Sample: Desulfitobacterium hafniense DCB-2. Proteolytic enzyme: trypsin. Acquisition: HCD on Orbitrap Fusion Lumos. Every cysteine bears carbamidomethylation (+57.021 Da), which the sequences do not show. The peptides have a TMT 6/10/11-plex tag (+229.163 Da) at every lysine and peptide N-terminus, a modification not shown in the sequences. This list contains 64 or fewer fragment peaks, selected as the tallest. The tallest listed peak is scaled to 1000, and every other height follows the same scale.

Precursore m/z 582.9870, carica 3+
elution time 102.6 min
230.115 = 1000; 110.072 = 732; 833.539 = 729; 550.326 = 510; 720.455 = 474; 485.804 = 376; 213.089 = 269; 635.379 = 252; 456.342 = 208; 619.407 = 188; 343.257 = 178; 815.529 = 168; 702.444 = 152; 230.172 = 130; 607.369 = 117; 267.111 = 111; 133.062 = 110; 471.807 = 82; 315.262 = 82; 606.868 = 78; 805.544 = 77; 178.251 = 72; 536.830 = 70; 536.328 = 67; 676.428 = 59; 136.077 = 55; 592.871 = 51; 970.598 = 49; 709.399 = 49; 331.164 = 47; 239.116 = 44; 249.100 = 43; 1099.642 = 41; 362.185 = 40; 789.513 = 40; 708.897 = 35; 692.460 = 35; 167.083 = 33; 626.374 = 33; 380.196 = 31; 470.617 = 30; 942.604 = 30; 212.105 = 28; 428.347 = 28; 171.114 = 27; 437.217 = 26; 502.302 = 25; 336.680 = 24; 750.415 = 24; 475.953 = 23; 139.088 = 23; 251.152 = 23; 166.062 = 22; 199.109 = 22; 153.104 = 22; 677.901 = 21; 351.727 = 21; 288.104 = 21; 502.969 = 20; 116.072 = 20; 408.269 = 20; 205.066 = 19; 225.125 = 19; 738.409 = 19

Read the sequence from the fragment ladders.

Precursor at m/z 582.9870 and 3+, hence neutral mass 1745.939 Da.

The y-ion series, read from the C-terminus, with a start of 19.018 (water plus a proton):
y1 133.062: +114.044 = N
y2 230.115: +97.053 = P
y3 331.164: +101.049 = T
Remaining mass between the last y ion and MH+: 1415.78 = an unread stretch

b series | from N-terminus | start H+ (1.007):
b1 343.257: +342.250 = L/I with the terminal +229.16
b2 456.342: +113.085 = L/I
b3 619.407: +163.065 = Y
b4 720.455: +101.048 = T
b5 833.539: +113.084 = L/I
b6 970.598: +137.059 = H
b7 1099.642: +129.044 = E

Across the two ladders, b 1099.642 to the complement of y 331.164: 317.15 = an unread stretch

That gives LLYTLHE[317.15 Da]TPN; these steps do not settle the rest. Leu and Ile weigh the same, so both are written L.

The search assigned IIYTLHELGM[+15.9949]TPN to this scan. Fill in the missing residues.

LGM[+15.9949] accounts for the 317.15 gap (calc. 317.141).
Whole peptide: calculated 1745.922 Da, measured 1745.939.

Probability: 0.99
Explained peaks:
133.062 → y1
230.115 → y2
331.164 → y3
343.257 → b1
456.342 → b2
619.407 → b3
720.455 → b4
833.539 → b5
970.598 → b6
485.804 → b6++
1099.642 → b7
550.326 → b7++
606.868 → b8++
635.379 → b9++
708.897 → b10++
212.105 → y2-H2O
213.089 → y2-NH3
702.444 → b4-H2O
815.529 → b5-H2O
626.374 → b9-H2O++
750.415 → b11-H2O++
315.262 → a1
428.347 → a2
692.460 → a4
805.544 → a5
942.604 → a6
171.114 → LG internal
199.109 → TP internal
205.066 → GM[+15.9949] internal
239.116 → HE-CO internal
249.100 → HE-H2O internal
251.152 → LH internal
267.111 → HE internal
362.185 → LHE-H2O internal
380.196 → LHE internal
437.217 → HELG internal
110.072 → Imm-H
136.077 → Imm-Y
230.172 → whole tag
607.369 → b8++ M+1
709.399 → b10++ M+1